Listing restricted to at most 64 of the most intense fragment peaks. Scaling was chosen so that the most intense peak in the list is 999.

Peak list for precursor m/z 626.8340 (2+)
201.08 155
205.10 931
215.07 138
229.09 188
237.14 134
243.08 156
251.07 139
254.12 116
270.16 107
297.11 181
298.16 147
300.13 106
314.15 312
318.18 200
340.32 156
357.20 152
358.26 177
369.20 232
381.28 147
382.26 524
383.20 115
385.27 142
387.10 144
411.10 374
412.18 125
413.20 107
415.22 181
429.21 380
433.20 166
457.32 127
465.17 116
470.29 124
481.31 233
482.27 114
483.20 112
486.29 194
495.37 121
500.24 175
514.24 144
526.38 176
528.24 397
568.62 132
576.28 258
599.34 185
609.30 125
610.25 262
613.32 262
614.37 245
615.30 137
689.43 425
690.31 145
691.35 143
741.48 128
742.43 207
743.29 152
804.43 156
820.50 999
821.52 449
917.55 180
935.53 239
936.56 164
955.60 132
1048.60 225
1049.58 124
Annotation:
- y7, 820.50
- b2, 205.10
- y3, 382.26
- y7 13C, 821.52
- y7++, 411.10
- y5, 610.25
- y8, 935.53
- y4, 481.31
- y9, 1048.60
- b3, 318.18
- b4-H2O, 415.22
- y8-H2O, 917.55
- b4, 433.20
- y8 13C, 936.56
- y9 13C, 1049.58
- y3 13C, 383.20
- b3-H2O, 300.13
Proposed sequence: GM(+15.99)LDPLEVHLL [0.99]
Modifications: oxidation on M2
Chemical formula: C56H93N13O17S
Calculated mass: 1251.6533 Da
Mass error: +0.1 ppm

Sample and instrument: The sample is from Arabidopsis thaliana. Recorded for this sample: genotype: DCS6 overexpression (YFP tag); treatment: immunoprecipitation bait DCS6 (YFP tag). Proteolysis was carried out with trypsin. Fragmentation: HCD; instrument: Orbitrap Fusion. Fragment tolerance: 0.5 m/z.